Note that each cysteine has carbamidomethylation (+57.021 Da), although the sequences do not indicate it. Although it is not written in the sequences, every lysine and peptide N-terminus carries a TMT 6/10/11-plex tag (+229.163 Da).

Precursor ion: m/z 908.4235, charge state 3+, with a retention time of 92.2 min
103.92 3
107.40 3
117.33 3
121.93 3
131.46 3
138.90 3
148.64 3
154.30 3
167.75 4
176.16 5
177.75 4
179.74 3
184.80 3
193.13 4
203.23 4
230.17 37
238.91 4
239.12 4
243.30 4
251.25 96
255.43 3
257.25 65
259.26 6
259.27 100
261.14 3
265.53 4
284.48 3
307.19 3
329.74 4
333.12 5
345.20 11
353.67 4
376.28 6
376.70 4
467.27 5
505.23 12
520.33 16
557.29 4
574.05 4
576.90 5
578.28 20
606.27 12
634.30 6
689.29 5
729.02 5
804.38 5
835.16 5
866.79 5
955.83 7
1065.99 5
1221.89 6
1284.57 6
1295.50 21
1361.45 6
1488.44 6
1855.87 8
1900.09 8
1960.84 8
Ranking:
#1 DCTPTCSEDEFKCDSGK (prob. 0.90)
Modifications: only the fixed ones
Elemental formula: C103[13C]12H182N25[15N]3O41S3
Mass error: -0.2 ppm
Explained intensity: 23%
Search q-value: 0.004
Precursor neutral mass: 2722.249 Da
Peak assignments:
* 230.17 = intact tag
* 345.20 = b1
* 376.28 = y1
* 505.23 = b2
* 520.33 = y3
* 578.28 = a3
* 606.27 = b3
* 804.38 = b5
* 1295.50 = b9

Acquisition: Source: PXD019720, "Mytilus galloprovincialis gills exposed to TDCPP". The sample originates from Mytilus galloprovincialis. The sample: run type: fraction series; material: gills; mixed conditions: control, solvent control (acetone) and TDCPP 10 µg/L at 7 and 28 days; extract: high pH reversed-phase peptide fraction; fraction: fraction 2. For digestion, trypsin was used. Instrument: LTQ Orbitrap Elite.